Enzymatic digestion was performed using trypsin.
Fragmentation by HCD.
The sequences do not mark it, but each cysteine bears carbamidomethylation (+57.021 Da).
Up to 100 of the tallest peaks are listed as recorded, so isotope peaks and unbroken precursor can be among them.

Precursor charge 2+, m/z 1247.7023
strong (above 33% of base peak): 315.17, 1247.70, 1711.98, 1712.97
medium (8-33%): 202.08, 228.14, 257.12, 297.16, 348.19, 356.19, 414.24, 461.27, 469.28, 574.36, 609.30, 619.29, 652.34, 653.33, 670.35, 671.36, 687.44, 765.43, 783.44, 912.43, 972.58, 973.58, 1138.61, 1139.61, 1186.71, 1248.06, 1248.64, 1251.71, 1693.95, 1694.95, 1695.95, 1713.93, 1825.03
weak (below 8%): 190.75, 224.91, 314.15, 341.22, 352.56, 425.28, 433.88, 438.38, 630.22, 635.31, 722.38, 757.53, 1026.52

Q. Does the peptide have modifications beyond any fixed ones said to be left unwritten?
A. Modifications to report: none.

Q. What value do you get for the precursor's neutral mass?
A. 2493.390 Da, i.e. (m/z − 1.00728) × 2.

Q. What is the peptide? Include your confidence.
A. NSIVQQIPSNNLTIGDIIIINSK 99%

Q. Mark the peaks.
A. 348.19 y3; 461.27 y4; 574.36 y5; 687.44 y6; 972.58 y9; 1186.71 y11; 1711.98 y16; 1825.03 y17; 202.08 b2; 315.17 b3; 414.24 b4; 670.35 b6; 783.44 b7; 1693.95 y16-H2O; 1694.95 y16-NH3; 297.16 b3-H2O; 652.34 b6-H2O; 653.33 b6-NH3; 765.43 b7-H2O; 1247.70 precursor^2; 228.14 VQ internal; 257.12 QQ internal; 341.22 IVQ internal; 356.19 VQQ internal; 469.28 IVQQ internal; 671.36 b6 iso1; 973.58 y9 iso1; 1695.95 y16-NH3 iso1; 1712.97 y16 iso1

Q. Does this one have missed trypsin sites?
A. No.

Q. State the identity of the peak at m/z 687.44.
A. That's y6 at m/z 687.44, in other words the last 6 residues (IIINSK), charge 1+.